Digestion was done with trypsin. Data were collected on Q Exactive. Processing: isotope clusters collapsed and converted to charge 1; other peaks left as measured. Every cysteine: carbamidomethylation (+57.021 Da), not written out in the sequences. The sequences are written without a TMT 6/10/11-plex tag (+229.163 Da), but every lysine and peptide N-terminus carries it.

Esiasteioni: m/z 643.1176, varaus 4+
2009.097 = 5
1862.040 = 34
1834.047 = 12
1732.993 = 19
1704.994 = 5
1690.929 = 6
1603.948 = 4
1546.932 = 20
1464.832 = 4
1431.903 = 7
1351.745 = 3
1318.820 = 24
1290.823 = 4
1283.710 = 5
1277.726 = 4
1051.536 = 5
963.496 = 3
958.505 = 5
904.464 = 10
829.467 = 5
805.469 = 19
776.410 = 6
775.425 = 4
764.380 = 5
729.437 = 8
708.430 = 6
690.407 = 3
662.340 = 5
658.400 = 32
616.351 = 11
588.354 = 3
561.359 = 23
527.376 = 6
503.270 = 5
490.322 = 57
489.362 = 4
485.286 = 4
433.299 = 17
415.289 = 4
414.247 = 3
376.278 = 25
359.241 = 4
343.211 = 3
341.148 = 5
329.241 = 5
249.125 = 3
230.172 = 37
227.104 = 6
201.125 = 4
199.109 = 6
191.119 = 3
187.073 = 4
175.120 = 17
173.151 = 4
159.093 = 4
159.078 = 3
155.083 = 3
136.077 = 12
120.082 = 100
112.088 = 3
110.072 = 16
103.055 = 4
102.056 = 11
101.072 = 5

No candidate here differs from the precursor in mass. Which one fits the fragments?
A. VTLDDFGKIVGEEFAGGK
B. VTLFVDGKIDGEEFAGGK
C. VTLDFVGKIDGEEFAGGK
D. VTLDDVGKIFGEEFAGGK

C, sequence VTLDFVGKIDGEEFAGGK. Matched b and y ions stand at 12 for A, 13 for B, 15 for C and 12 for D.

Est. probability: 99%
Ions assigned:
* 102.056 = imm(E)
* 120.082 = imm(F)
* 159.078 = internal GE-28
* 187.073 = internal GE
* 230.172 = cleaved tag
* 329.241 = b1
* 376.278 = y1
* 415.289 = y2-18
* 433.299 = y2
* 490.322 = y3
* 503.270 = y8-18^2
* 561.359 = y4
* 658.400 = b4
* 708.430 = y5
* 805.469 = b5
* 1290.823 = a8
* 1318.820 = b8
* 1431.903 = b9
* 1546.932 = b10
* 1603.948 = b11
* 1704.994 = a12
* 1732.993 = b12
* 1834.047 = a13
* 1862.040 = b13
* 2009.097 = b14